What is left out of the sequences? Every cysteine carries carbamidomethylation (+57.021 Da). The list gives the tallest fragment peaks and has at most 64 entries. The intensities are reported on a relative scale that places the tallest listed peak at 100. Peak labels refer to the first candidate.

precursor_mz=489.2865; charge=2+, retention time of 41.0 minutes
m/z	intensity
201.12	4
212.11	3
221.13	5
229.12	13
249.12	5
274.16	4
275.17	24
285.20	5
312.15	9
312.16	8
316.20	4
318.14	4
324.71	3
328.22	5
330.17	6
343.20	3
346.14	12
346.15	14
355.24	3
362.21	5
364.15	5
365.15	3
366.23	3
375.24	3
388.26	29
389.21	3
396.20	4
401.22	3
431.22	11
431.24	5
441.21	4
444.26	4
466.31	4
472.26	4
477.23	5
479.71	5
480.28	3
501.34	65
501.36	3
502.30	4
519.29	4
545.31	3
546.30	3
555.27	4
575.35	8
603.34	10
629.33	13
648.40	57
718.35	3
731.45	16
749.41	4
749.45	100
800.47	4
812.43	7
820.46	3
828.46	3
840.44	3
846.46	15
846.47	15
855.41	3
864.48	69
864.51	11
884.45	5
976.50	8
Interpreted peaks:
- 275.17: y3 +GAK
- 388.26: y4 +L
- 501.34: y5 +L
- 648.40: y6 +F
- 324.71: y6++
- 749.45: y7 +T
- 864.48: y8 +D
- 229.12: b2 +LD
- 330.17: b3 +T
- 477.23: b4 +F
- 316.20: y6-NH3++
- 731.45: y7-H2O
- 366.23: y7-H2O++
- 846.47: y8-H2O
- 312.16: b3-H2O
- 201.12: a2
- 480.28: precursor-H2O++
- 221.13: internal TF-CO
- 249.12: internal TF
- 346.14: internal DTF-H2O
- 355.24: internal LLGA
- 362.21: internal TFL
- 364.15: internal DTF
Hits:
1) LDTFLLGAK 99%
PTMs: none | Molecular formula: C46H76N10O13 | Calculated mass: 976.5593 Da | Precursor error: -0.9 ppm | Explained intensity: 67% | Backbone bonds with an ion: 6 of 8 | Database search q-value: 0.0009 | Precursor neutral mass: 976.558 Da | Specificity: one end was not made by the enzyme | Residues whose order the peaks leave open: G7-K9

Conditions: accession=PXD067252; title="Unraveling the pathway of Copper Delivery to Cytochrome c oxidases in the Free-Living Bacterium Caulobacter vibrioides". Taxon: Caulobacter vibrioides NA1000. Sample details: strain: NA1000; material: whole cells. Digestion of the proteins employed trypsin. MS used: timsTOF Pro.